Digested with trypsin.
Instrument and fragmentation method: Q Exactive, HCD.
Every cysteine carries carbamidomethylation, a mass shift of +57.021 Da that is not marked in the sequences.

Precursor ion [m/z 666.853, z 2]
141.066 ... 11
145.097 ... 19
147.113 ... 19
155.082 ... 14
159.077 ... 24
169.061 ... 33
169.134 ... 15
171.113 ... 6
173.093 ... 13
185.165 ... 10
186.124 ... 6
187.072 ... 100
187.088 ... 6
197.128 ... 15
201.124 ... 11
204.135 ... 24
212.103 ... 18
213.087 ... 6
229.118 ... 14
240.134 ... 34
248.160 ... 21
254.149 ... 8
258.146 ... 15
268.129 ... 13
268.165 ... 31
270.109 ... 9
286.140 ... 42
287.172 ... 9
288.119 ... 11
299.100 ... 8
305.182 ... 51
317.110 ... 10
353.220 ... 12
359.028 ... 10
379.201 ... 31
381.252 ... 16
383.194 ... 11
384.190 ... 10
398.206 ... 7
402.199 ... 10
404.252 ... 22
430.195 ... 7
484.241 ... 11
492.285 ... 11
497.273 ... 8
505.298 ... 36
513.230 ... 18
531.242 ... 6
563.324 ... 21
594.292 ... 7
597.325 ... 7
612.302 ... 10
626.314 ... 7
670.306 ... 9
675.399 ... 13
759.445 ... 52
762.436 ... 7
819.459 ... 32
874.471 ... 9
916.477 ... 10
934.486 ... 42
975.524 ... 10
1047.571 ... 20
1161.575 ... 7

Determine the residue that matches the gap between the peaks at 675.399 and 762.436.
Between the peaks lies a gap of 87.037, matching serine (S), for which the residue mass is 87.032.

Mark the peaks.
y1 (147.113); y2 (204.135); y3 (305.182); y4 (404.252); y5 (505.298); y7 (675.399); y8 (762.436); y9 (819.459); y10 (934.486); y11 (1047.571); b2 (187.072); b3 (286.140); y2-H2O (186.124); y3-H2O (287.172); y10-H2O (916.477); b2-H2O (169.061); b3-H2O (268.129); a2 (159.077); a3 (258.146); int. GI (171.113); int. TV (201.124); int. ID (229.118); int. DGSG (317.110)

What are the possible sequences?
1. EGVIDGSGITVTGK - 99%

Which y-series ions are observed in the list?
y1, y2, y3, y4, y5, y7, y8, y9, y10 and y11.

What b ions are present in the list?
b2 and b3.

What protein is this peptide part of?
dihydroxy-acid dehydratase (MMYC01_201742, A0A175WD94), residues 374 to 387.